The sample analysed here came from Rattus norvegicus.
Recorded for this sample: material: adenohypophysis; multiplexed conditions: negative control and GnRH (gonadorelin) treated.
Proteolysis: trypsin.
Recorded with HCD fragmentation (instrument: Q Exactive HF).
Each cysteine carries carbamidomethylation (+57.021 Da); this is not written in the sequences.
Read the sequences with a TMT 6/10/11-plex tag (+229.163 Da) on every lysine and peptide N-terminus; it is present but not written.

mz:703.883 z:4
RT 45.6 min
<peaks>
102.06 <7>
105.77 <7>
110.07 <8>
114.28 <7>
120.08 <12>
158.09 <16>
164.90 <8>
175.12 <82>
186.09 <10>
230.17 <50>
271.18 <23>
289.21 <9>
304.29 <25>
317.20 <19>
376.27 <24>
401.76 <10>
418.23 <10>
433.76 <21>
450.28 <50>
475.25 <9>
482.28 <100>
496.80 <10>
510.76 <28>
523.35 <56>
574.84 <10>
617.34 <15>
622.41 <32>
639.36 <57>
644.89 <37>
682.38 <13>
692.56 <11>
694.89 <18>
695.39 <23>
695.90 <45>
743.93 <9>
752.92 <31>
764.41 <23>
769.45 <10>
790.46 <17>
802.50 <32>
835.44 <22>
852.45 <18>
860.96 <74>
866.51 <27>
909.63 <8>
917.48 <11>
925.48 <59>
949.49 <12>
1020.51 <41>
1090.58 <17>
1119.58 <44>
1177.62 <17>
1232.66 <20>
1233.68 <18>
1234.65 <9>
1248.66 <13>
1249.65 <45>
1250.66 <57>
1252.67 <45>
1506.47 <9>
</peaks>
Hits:
#1 EKFEGVELNTDEPPM(ox)VFK (near certain, 99%)
Modified residues: oxidation on M15 | Monoisotopic mass: 2811.4973 Da | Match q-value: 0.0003 | Source protein: Ubiquitin carboxyl-terminal hydrolase (Usp14, Q5U2N2) | Protein positions: 13-30 | Measured neutral mass: 2811.503 Da
Fragment ions:
<peaks>
102.06 <7> (immonium E)
105.77 <7> (n/a)
110.07 <8> (n/a)
114.28 <7> (n/a)
120.08 <12> (immonium F)
158.09 <16> (n/a)
164.90 <8> (n/a)
175.12 <82> (n/a)
186.09 <10> (n/a)
230.17 <50> (intact tag)
271.18 <23> (n/a)
289.21 <9> (n/a)
304.29 <25> (n/a)
317.20 <19> (n/a)
376.27 <24> (y1)
401.76 <10> (y5-CH4SO²⁺)
418.23 <10> (n/a)
433.76 <21> (y5²⁺)
450.28 <50> (y6-CH4SO²⁺)
475.25 <9> (n/a)
482.28 <100> (y6²⁺)
496.80 <10> (b4²⁺)
510.76 <28> (n/a)
523.35 <56> (y2)
574.84 <10> (b6²⁺)
617.34 <15> (n/a)
622.41 <32> (y3)
639.36 <57> (b7²⁺)
644.89 <37> (n/a)
682.38 <13> (n/a)
692.56 <11> (n/a)
694.89 <18> (n/a)
695.39 <23> (n/a)
695.90 <45> (b8²⁺)
743.93 <9> (b9-H2O²⁺)
752.92 <31> (b9²⁺)
764.41 <23> (n/a)
769.45 <10> (y4)
790.46 <17> (n/a)
802.50 <32> (y5-CH4SO)
835.44 <22> (n/a)
852.45 <18> (b11-NH3²⁺)
860.96 <74> (b11²⁺)
866.51 <27> (y5)
909.63 <8> (n/a)
917.48 <11> (n/a)
925.48 <59> (b12²⁺)
949.49 <12> (n/a)
1020.51 <41> (n/a)
1090.58 <17> (n/a)
1119.58 <44> (n/a)
1177.62 <17> (n/a)
1232.66 <20> (n/a)
1233.68 <18> (n/a)
1234.65 <9> (n/a)
1248.66 <13> (n/a)
1249.65 <45> (n/a)
1250.66 <57> (n/a)
1252.67 <45> (n/a)
1506.47 <9> (n/a)
</peaks>